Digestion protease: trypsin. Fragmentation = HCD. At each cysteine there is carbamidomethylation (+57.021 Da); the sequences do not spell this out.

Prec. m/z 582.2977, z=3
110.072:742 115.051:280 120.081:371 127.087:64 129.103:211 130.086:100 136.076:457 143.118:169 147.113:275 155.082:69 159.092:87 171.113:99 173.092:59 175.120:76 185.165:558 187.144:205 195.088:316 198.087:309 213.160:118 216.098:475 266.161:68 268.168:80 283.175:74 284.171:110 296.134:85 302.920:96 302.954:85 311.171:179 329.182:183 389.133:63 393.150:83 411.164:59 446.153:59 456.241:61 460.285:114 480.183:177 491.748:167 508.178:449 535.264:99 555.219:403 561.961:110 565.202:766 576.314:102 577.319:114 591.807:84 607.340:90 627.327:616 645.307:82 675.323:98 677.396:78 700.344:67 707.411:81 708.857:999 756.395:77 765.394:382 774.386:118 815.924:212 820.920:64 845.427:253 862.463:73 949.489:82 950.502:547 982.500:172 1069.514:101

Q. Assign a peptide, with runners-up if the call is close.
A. [+43.0058]-ATLYALSHAVNNYHK
Posterior probability: 0.99

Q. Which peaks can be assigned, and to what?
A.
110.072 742 imm. H
115.051 280 b1
120.081 371 ?
127.087 64 ?
129.103 211 y1-H2O
130.086 100 y1-NH3
136.076 457 imm. Y
143.118 169 int(AV-CO)
147.113 275 y1
155.082 69 ?
159.092 87 ?
171.113 99 int(AV)
173.092 59 ?
175.120 76 ?
185.165 558 ?
187.144 205 ?
195.088 316 ?
198.087 309 b2-H2O
213.160 118 ?
216.098 475 b2
266.161 68 y2-H2O
268.168 80 ?
283.175 74 ?
284.171 110 y2
296.134 85 int(SHA)
302.920 96 ?
302.954 85 ?
311.171 179 b3-H2O
329.182 183 b3
389.133 63 ?
393.150 83 ?
411.164 59 ?
446.153 59 ?
456.241 61 ?
460.285 114 ?
480.183 177 ?
491.748 167 y8 2+
508.178 449 ?
535.264 99 y9 2+
555.219 403 ?
561.961 110 ?
565.202 766 ?
576.314 102 ?
577.319 114 ?
591.807 84 y10 2+
607.340 90 ?
627.327 616 y11 2+
645.307 82 ?
675.323 98 y5
677.396 78 ?
700.344 67 y12-NH3 2+
707.411 81 ?
708.857 999 y12 2+
756.395 77 y13-H2O 2+
765.394 382 y13 2+
774.386 118 y6
815.924 212 y14 2+
820.920 64 ?
845.427 253 y7
862.463 73 ?
949.489 82 ?
950.502 547 ?
982.500 172 ?
1069.514 101 y9

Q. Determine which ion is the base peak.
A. At m/z 708.857 the ion is y12 2+, which denotes the last 12 residues (YALSHAVNNYHK), charge 2+.

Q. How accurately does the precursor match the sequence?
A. A theoretical m/z of 582.2970 puts the error at +1.1 ppm.

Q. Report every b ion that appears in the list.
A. b1, b2 and b3.

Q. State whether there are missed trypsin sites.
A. It has none.